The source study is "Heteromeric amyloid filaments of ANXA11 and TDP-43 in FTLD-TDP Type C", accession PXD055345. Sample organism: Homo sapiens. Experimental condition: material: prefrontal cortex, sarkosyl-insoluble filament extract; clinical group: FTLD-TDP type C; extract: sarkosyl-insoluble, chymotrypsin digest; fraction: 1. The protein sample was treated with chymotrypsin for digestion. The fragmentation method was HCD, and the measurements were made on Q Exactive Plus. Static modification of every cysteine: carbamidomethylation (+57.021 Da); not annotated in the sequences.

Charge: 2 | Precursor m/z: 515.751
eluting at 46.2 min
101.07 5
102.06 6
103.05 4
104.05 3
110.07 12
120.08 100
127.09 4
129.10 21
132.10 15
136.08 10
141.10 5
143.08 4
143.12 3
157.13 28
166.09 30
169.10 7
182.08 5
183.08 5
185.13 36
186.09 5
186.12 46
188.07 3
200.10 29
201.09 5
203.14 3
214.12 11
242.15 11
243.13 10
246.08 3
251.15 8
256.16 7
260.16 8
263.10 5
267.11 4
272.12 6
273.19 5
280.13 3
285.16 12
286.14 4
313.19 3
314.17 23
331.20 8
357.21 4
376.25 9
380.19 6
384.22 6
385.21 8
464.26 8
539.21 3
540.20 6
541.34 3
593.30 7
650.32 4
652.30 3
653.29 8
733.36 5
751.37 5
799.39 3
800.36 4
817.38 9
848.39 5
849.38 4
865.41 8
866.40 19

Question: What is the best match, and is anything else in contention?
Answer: NVLHEGTNF, firm

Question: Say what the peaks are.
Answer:
166.09  y1
280.13  y2
817.38  y7
214.12  b2
464.26  b4
593.30  b5
650.32  b6
751.37  b7
865.41  b8
263.10  y2-NH3
800.36  y7-NH3
733.36  b7-H2O
848.39  b8-NH3
186.12  a2
380.19  int. LHE
102.06  imm. E
110.07  imm. H
120.08  imm. F

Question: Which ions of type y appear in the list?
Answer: y1, y2 and y7.

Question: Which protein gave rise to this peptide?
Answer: Scaffold protein ILK (ILK, Q13418), residues 279 to 287.

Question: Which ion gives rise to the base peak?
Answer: m/z 120.08, ion imm. F, the immonium ion of phenylalanine.

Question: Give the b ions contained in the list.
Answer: b2, b4, b5, b6, b7 and b8.